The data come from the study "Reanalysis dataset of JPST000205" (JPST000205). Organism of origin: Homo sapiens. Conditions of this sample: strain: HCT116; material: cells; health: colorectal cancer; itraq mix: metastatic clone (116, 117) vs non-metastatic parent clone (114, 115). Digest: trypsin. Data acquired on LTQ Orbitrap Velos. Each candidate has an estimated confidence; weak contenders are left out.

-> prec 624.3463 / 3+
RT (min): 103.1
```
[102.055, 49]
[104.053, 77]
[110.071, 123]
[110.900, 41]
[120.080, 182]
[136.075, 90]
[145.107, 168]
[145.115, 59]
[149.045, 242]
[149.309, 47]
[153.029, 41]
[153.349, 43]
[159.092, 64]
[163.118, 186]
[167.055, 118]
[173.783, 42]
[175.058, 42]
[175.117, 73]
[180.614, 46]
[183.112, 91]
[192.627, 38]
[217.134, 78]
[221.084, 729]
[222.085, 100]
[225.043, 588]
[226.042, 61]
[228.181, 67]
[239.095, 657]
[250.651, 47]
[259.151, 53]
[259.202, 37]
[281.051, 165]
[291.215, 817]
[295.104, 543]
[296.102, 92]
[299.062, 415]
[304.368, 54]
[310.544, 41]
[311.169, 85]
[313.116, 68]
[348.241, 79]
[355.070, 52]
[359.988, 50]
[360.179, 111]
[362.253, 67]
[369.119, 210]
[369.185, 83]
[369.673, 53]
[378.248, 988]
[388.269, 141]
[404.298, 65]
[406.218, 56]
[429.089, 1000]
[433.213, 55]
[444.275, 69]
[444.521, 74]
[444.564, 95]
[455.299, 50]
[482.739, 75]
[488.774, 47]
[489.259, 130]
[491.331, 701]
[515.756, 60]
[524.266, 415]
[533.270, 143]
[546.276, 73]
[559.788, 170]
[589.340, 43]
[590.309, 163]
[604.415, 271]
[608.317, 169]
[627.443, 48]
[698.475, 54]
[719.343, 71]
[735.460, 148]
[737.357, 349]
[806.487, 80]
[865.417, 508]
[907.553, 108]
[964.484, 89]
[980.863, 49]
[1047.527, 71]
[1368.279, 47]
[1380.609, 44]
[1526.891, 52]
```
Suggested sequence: [+144.1021]-NFTTEQVTAMLLSK[+144.1021]
Match confidence: near certain
Runners-up: none
Formula: C77[13C]6H139N19[15N]2O25S
Matched intensity: 36%
Neutral mass: 1870.017 Da
Residues whose order the peaks leave open: none
Peak labels:
378.248  y2
291.215  y1
491.331  y3
865.417  b6
737.357  b5
604.415  y4
120.080  imm. F
608.317  b4
590.309  b4-H2O
735.460  y5
489.259  b3-H2O
907.553  y7
964.484  b7
806.487  y6
104.053  imm. M
1047.527  b8-H2O
719.343  b5-H2O
406.218  b2
259.151  b1
102.055  imm. E